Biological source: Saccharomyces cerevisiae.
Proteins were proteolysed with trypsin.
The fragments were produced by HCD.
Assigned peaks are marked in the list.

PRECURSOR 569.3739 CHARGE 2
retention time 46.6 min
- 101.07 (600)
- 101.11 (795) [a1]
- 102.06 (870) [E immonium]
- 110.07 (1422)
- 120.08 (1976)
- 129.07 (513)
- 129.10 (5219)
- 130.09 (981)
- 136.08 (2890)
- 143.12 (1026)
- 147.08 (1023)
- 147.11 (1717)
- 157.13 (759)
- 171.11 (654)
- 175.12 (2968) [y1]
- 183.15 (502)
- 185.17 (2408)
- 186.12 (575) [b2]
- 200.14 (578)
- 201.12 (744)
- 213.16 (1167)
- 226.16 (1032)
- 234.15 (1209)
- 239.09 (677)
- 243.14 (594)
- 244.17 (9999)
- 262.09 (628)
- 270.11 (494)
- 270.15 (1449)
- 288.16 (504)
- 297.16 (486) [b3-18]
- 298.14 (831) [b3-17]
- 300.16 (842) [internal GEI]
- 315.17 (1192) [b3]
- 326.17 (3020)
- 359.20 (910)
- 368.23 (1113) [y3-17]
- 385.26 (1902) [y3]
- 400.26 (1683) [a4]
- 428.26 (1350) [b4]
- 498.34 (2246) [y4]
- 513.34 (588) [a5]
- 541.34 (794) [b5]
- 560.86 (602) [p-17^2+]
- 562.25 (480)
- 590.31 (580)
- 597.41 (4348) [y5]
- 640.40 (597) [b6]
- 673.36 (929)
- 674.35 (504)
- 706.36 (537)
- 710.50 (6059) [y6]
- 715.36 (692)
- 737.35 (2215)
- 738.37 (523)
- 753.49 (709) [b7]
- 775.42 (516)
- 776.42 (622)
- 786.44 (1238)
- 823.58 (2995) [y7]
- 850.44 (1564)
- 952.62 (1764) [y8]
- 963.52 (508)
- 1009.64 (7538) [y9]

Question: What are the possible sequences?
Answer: KGEILVIPIR
Confidence: 0.99
Other contenders: none close